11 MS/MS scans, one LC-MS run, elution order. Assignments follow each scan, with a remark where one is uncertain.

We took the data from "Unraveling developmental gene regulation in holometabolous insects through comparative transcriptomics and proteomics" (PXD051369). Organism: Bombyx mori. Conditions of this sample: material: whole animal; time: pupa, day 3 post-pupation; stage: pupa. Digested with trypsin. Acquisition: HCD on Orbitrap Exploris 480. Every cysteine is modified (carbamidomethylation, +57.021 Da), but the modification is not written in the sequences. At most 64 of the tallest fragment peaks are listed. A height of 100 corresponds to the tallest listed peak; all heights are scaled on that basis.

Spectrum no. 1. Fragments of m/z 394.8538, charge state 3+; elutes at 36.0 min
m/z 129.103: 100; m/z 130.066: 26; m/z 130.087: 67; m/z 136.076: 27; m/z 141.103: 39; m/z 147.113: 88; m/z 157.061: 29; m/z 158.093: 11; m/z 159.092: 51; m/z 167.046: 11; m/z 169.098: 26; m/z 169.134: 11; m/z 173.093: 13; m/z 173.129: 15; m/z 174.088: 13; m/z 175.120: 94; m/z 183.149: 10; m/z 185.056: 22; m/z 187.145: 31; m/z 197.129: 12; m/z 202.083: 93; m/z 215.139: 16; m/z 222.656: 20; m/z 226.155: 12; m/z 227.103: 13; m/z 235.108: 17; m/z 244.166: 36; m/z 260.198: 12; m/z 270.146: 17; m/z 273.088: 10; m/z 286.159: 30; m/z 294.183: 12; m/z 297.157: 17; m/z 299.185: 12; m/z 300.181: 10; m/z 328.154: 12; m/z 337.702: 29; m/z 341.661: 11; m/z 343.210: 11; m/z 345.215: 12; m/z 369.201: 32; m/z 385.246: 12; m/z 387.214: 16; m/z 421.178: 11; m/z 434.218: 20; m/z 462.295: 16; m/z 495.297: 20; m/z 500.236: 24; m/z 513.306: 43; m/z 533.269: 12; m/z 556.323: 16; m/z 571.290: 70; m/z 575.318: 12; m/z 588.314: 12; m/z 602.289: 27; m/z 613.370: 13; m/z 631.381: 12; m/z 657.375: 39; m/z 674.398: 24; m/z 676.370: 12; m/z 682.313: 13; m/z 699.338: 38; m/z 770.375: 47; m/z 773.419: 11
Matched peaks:
- 147.113: y1 +K
- 260.198: y2 +L
- 462.295: y4 +TT
- 300.181: y5^2 +H
- 773.419: y7 +SS
- 387.214: y7^2
- 129.103: y1-H2O
- 130.087: y1-NH3
Sequences that fit:
  M(ox)DFSSHTTLK | good
Modified residues: oxidation on M1 | Molecular formula: C50H79N13O18S | Matched intensity: 19% | Backbone bonds with an ion: 5 of 9 | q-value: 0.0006

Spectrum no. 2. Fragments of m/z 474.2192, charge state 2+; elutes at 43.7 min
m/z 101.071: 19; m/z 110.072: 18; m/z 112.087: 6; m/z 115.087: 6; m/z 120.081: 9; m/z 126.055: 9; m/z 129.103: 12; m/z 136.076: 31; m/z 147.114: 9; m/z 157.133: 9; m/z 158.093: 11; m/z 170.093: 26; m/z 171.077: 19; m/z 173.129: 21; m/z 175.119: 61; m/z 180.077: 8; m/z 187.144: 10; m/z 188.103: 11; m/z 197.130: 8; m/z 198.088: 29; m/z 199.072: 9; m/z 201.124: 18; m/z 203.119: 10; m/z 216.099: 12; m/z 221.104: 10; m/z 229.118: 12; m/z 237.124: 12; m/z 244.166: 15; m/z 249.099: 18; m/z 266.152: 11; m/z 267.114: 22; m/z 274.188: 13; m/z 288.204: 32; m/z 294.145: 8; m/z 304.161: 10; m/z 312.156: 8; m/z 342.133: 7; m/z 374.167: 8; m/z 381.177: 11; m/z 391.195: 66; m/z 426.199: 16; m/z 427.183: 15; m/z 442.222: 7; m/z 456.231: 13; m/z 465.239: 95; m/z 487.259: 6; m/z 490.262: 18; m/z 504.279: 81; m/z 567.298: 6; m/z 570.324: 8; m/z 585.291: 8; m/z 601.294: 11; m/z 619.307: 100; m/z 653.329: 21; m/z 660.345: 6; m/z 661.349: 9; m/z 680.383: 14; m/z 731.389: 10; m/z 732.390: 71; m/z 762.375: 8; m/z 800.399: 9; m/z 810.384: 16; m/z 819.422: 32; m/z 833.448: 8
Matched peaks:
- 175.119: y1 +R
- 274.188: y2 +V
- 490.262: y4 +SE
- 653.329: y5 +Y
- 800.399: y6 +F
- 158.093: y1-NH3
- 237.124: y4-NH3^2
- 267.114: a2
- 442.222: p-CH4SO^2
- 112.087: immonium R-NH3
- 120.081: immonium F
- 136.076: immonium Y
Sequences that fit:
  M(ox)FYSEVR | firm
Modified residues: oxidation on M1 | Molecular formula: C42H62N10O13S | Matched intensity: 18% | Backbone bonds with an ion: 5 of 6 | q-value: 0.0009

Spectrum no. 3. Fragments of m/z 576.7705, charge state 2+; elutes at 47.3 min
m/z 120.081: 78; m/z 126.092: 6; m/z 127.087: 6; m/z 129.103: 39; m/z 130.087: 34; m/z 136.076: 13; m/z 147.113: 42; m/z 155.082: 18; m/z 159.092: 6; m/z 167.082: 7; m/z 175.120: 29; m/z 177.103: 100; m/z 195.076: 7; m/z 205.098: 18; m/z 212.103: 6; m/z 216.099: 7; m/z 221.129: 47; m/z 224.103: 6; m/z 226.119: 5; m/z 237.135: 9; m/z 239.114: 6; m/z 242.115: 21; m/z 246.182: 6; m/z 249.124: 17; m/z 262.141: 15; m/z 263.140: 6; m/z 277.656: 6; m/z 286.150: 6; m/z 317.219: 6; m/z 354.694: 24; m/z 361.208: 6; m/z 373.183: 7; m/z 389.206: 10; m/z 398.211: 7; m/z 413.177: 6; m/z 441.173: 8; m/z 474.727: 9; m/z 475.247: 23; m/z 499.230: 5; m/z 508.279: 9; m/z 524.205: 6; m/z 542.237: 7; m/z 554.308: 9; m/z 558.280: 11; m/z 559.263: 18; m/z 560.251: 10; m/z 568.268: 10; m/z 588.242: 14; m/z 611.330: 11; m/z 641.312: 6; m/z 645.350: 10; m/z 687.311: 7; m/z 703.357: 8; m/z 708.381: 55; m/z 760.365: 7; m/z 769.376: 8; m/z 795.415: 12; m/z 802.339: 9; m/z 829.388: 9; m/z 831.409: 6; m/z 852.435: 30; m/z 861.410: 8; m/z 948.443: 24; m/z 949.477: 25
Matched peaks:
- 147.113: y1 +K
- 262.141: y2 +D
- 361.208: y3 +V
- 508.279: y4 +F
- 760.365: y6 +DH
- 861.410: y7 +T
- 948.443: y8 +S
- 474.727: y8^2
- 205.098: b2 +GF
- 129.103: y1-H2O
- 130.087: y1-NH3
- 177.103: a2
- 441.173: int. STDH
- 499.230: int. DHFV
- 120.081: immonium F
Sequences that fit:
  GFSTDHFVDK | firm
Modified residues: none | Molecular formula: C52H73N13O17 | Matched intensity: 40% | Backbone bonds with an ion: 7 of 9 | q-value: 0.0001

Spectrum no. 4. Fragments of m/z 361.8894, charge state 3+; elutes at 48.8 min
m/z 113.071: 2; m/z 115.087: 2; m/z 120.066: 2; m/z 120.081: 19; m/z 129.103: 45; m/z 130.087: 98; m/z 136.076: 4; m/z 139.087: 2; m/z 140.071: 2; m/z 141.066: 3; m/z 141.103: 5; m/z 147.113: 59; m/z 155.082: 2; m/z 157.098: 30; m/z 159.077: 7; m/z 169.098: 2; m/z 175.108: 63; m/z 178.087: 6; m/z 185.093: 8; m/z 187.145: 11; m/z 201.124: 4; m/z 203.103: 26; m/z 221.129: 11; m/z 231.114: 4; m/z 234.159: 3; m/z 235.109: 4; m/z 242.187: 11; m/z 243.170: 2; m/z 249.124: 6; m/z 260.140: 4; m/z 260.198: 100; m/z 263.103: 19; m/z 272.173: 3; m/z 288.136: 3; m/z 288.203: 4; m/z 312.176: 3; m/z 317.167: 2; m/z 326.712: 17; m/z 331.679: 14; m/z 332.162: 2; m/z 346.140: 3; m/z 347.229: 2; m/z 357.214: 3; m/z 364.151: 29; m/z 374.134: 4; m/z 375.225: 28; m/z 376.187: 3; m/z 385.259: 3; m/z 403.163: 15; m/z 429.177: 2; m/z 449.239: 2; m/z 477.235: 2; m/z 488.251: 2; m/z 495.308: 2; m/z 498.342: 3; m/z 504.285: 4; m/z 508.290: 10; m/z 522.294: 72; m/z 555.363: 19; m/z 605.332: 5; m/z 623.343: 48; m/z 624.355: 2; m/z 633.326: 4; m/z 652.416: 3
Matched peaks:
- 147.113: y1 +K
- 260.198: y2 +L
- 347.229: y3 +S
- 495.308: b5
- 129.103: y1-H2O
- 130.087: y1-NH3
- 242.187: y2-H2O
- 243.170: y2-NH3
- 115.087: a2
Sequences that fit:
  AARPVEISLK | firm
Modified residues: none | Molecular formula: C48H86N14O14 | Matched intensity: 36% | Backbone bonds with an ion: 4 of 9 | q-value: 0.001

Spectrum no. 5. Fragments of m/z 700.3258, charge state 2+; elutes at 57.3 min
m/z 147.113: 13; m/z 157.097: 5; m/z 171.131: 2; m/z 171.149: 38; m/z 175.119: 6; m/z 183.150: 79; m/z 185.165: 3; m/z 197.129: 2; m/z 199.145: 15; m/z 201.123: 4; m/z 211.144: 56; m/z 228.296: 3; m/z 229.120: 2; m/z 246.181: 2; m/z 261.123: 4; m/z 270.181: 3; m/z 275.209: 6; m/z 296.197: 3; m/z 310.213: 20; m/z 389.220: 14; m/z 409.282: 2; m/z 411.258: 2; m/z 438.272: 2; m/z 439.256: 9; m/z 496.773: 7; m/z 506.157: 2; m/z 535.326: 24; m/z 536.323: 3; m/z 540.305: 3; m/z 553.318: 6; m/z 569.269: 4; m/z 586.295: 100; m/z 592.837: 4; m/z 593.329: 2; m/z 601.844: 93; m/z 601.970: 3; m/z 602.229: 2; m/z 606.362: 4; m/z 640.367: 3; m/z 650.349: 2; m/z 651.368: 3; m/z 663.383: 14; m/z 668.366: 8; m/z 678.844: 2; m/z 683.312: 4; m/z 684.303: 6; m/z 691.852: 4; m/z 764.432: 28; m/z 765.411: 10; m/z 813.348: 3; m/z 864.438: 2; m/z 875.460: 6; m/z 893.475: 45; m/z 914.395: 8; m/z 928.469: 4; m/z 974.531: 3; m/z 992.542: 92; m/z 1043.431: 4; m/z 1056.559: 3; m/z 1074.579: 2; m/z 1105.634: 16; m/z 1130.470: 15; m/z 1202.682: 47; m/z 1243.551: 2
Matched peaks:
- 147.113: y1 +K
- 246.181: y2 +V
- 684.303: y5 +CDY
- 813.348: y6 +E
- 914.395: y7 +T
- 1043.431: y8 +E
- 1130.470: y9 +S
- 1243.551: y10 +I
- 157.097: b2 +GV
- 270.181: b3 +I
Sequences that fit:
  GVISETECDYVK | good
Modified residues: only the fixed ones | Molecular formula: C59H94N14O23S | Matched intensity: 7% | Backbone bonds with an ion: 8 of 11 | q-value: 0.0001
Further peaks fit a co-eluting peptide: VVPIVETGAPYKK [z=2] - b2 199.145, y2 275.209, b3 296.197, b4 409.282, y3 438.272, y4 535.326, y5 606.362, y6 663.383, y7 764.432, y8 893.475, y9 992.542, y11 1202.682

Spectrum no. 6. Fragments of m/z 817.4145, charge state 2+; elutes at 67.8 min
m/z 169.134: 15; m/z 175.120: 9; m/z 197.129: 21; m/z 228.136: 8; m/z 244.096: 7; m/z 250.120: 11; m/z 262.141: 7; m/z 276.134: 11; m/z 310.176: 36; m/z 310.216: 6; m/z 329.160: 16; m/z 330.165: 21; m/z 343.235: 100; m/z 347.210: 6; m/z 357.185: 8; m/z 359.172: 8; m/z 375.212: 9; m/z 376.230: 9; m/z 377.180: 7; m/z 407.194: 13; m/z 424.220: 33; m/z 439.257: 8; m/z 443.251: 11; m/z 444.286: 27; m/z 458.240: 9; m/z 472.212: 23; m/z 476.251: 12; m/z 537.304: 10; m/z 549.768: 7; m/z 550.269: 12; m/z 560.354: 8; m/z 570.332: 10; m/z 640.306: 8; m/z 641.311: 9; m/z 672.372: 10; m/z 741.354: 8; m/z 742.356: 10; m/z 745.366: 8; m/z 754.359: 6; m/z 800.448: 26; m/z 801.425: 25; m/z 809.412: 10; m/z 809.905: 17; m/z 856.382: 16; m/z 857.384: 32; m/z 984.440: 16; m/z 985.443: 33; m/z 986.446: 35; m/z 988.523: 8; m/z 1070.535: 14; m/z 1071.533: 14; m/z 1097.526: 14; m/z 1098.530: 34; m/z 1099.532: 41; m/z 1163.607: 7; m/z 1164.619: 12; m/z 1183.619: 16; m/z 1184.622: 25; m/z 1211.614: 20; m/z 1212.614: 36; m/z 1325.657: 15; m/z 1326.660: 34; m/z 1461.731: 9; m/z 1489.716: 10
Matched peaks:
- 310.176: y2 +YK
- 424.220: y3 +N
- 537.304: y4 +I
- 357.185: b3 +(ac)-ASR
- 472.212: b4 +D
- 640.306: b6 +PA
- 741.354: b7 +T
- 856.382: b8 +D
- 984.440: b9 +Q
- 1097.526: b10 +L
- 407.194: y3-NH3
Sequences that fit:
  (ac)-ASRDPATDQLINYK | firm
Modified residues: acetylation on the N-terminus | Molecular formula: C70H112N20O25 | Matched intensity: 17% | Backbone bonds with an ion: 9 of 13 | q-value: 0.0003

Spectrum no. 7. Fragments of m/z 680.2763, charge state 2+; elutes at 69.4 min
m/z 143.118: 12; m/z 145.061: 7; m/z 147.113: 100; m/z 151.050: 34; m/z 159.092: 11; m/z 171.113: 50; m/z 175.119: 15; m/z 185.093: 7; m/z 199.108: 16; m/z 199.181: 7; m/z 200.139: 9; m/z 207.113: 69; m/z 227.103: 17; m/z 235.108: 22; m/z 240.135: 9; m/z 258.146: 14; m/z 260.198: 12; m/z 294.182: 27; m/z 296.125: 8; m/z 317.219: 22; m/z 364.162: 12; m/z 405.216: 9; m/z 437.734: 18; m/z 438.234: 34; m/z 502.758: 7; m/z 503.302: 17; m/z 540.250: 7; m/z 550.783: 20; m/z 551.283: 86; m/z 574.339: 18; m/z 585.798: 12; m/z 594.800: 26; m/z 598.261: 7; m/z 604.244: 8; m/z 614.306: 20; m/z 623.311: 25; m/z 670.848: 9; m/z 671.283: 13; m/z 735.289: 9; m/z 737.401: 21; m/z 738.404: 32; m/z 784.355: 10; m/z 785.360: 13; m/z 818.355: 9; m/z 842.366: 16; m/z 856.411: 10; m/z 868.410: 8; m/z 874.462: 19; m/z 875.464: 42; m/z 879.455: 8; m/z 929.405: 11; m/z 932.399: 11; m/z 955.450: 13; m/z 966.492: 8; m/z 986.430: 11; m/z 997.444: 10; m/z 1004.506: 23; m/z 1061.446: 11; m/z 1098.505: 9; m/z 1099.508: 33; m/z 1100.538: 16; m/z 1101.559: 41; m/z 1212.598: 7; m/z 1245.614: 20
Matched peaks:
- 147.113: y1 +K
- 604.244: y4 +M(ox)M(ox)Y
- 735.289: y5 +M
- 235.108: b2 +AY
- 540.250: y4-CH4SO
- 818.355: y6-CH4SO
- 932.399: y7-CH4SO
- 1061.446: y8-CH4SO
- 207.113: a2
Sequences that fit:
  AYENFMM(ox)M(ox)YK | fair
  AYENFM(ox)M(ox)MYK | speculative
  AYENFM(ox)MM(ox)YK | speculative
The site of the modification is ambiguous.

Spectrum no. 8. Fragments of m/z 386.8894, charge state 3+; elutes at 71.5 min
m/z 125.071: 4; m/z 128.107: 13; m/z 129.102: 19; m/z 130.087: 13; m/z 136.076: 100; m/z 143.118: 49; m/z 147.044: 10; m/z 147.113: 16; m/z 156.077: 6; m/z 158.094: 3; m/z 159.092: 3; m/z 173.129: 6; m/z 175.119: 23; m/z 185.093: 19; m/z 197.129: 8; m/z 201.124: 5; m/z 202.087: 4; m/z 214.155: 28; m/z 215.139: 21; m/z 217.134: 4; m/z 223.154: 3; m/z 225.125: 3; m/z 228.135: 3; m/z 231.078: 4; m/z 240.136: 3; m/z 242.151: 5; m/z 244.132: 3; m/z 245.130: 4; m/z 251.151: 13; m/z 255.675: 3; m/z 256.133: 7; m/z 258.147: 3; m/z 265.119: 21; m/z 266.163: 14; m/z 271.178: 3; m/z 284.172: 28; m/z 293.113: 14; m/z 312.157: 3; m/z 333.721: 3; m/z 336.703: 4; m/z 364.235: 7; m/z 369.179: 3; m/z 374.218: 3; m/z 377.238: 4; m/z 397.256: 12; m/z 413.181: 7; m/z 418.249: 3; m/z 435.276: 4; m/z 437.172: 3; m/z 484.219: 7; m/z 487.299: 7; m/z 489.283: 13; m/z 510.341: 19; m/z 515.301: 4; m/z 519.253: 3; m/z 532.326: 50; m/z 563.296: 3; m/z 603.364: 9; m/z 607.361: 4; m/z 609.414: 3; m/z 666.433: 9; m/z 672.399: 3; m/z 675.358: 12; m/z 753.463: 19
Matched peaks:
- 147.113: y1 +K
- 284.172: y2 +H
- 397.256: y3 +L
- 510.341: y4 +L
- 255.675: y4^2
- 609.414: y5 +V
- 666.433: y6 +G
- 333.721: y6^2
- 753.463: y7 +S
- 377.238: y7^2
- 293.113: b2 +YE
- 129.102: y1-H2O
- 130.087: y1-NH3
- 266.163: y2-H2O
- 265.119: a2
- 240.136: int. LSG-H2O
- 244.132: int. SGV
- 258.147: int. LSG
- 364.235: int. LLH
- 136.076: immonium Y
Sequences that fit:
  YELSGVLLHK | firm
Modified residues: none | Molecular formula: C54H87N13O15 | Matched intensity: 44% | Backbone bonds with an ion: 8 of 9 | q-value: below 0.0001

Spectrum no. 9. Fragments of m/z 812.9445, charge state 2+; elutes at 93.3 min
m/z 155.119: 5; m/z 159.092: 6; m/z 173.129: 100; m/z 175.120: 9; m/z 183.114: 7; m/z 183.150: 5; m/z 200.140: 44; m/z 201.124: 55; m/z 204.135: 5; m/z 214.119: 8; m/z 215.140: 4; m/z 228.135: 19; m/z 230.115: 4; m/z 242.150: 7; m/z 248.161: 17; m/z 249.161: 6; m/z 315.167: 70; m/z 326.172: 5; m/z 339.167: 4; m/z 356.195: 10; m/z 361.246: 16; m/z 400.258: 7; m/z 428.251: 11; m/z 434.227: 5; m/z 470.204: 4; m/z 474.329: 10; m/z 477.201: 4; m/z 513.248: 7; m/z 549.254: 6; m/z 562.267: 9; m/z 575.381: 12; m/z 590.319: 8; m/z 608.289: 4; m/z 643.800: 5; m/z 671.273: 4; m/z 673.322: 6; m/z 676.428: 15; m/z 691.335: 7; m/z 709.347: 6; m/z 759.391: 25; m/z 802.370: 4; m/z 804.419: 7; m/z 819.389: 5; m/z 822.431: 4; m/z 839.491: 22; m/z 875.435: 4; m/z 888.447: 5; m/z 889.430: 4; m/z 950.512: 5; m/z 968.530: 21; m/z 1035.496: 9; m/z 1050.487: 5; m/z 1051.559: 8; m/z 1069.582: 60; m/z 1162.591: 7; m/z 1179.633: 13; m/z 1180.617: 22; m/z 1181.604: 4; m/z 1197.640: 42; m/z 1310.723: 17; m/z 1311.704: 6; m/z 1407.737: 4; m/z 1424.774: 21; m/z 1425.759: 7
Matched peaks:
- 248.161: y2 +TK
- 361.246: y3 +L
- 474.329: y4 +L
- 575.381: y5 +T
- 676.428: y6 +T
- 839.491: y7 +Y
- 968.530: y8 +E
- 1069.582: y9 +T
- 1197.640: y10 +Q
- 1310.723: y11 +L
- 1424.774: y12 +N
- 201.124: b2 +TV
- 315.167: b3 +N
- 428.251: b4 +L
- 1179.633: y10-H2O
- 1180.617: y10-NH3
- 590.319: y10-H2O^2
- 1407.737: y12-NH3
- 183.114: b2-H2O
- 173.129: a2
- 400.258: a4
- 200.140: int. NL-CO
- 214.119: int. VN
- 215.140: int. TL
- 228.135: int. NL
- 230.115: int. QT
- 242.150: int. LQ
- 356.195: int. NLQ
Sequences that fit:
  TVNLQTEYTTLLTK | firm
Modified residues: none | Molecular formula: C72H121N17O25 | Matched intensity: 75% | Backbone bonds with an ion: 11 of 13 | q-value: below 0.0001

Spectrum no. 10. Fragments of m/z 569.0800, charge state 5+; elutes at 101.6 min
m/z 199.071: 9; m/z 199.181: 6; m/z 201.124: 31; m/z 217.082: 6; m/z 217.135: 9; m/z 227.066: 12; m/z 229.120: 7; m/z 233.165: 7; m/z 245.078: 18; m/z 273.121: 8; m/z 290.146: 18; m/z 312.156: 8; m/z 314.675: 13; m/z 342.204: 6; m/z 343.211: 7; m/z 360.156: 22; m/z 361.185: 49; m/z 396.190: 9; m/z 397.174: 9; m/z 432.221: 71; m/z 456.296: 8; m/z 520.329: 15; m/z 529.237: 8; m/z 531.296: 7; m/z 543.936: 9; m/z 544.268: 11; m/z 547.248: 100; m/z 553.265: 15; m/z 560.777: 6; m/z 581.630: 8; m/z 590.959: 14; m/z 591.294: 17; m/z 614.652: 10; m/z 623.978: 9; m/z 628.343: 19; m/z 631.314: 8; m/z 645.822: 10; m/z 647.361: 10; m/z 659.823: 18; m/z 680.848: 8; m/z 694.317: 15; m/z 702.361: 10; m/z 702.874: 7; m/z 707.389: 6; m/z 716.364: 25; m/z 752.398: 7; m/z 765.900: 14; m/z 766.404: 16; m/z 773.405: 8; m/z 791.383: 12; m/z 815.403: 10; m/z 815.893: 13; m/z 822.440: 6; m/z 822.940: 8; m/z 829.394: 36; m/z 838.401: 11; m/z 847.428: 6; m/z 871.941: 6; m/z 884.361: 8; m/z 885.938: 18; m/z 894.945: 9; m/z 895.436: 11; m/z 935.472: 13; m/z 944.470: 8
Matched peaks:
- 290.146: y2 +DR
- 361.185: y3 +A
- 432.221: y4 +A
- 547.248: y5 +D
- 694.317: y6 +F
- 396.190: y7^2 +P
- 245.078: b2 +ED
- 838.401: b13^2
- 894.945: b14^2 +L
- 944.470: b15^2 +V
- 273.121: y2-NH3
- 529.237: y5-H2O
- 227.066: b2-H2O
- 397.174: b4-H2O
- 829.394: b13-H2O^2
- 885.938: b14-H2O^2
- 935.472: b15-H2O^2
- 217.082: a2
- 201.124: int. DI-CO
- 229.120: int. DI
- 360.156: int. PFD
Sequences that fit:
  EDIGINLHHWHWHLVYPFDAADR | good
Modified residues: none | Molecular formula: C133H181N37O34 | Matched intensity: 52% | Backbone bonds with an ion: 10 of 22 | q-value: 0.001

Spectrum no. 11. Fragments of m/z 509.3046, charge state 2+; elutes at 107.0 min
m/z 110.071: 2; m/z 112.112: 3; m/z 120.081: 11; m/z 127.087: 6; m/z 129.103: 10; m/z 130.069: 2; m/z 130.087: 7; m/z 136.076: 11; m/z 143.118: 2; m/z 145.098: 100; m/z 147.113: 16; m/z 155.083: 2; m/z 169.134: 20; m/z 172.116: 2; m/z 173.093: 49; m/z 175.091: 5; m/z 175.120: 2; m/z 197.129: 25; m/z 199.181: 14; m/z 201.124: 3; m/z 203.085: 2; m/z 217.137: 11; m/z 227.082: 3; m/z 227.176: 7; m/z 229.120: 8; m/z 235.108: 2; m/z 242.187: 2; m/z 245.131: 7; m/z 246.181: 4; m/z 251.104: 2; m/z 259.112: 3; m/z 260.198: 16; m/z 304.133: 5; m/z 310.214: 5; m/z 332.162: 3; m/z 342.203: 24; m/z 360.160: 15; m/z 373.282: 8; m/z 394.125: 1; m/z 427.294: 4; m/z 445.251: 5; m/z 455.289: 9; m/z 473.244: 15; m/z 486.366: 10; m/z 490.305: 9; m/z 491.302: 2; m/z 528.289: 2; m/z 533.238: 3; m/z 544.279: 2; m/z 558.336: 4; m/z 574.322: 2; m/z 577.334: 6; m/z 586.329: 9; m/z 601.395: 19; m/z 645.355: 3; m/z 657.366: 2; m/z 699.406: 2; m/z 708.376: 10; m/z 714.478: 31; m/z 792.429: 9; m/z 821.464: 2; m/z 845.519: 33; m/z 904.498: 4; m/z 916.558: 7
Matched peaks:
- 147.113: y1 +K
- 260.198: y2 +L
- 373.282: y3 +L
- 486.366: y4 +L
- 601.395: y5 +D
- 714.478: y6 +L
- 845.519: y7 +M
- 916.558: y8 +A
- 173.093: b2 +TA
- 304.133: b3 +M
- 129.103: y1-H2O
- 130.087: y1-NH3
- 242.187: y2-H2O
- 155.083: b2-H2O
- 145.098: a2
- 175.091: int. AM-CO
- 199.181: int. LL-CO
- 201.124: int. LD-CO
- 203.085: int. AM
- 217.137: int. ML-CO
- 227.176: int. LL
- 229.120: int. LD
- 245.131: int. ML
- 342.203: int. LDL
- 360.160: int. MLD
- 455.289: int. LDLL
- 473.244: int. MLDL
Sequences that fit:
  TAMLDLLLK | firm
Modified residues: none | Molecular formula: C46H84N10O13S | Matched intensity: 70% | Backbone bonds with an ion: 8 of 8 | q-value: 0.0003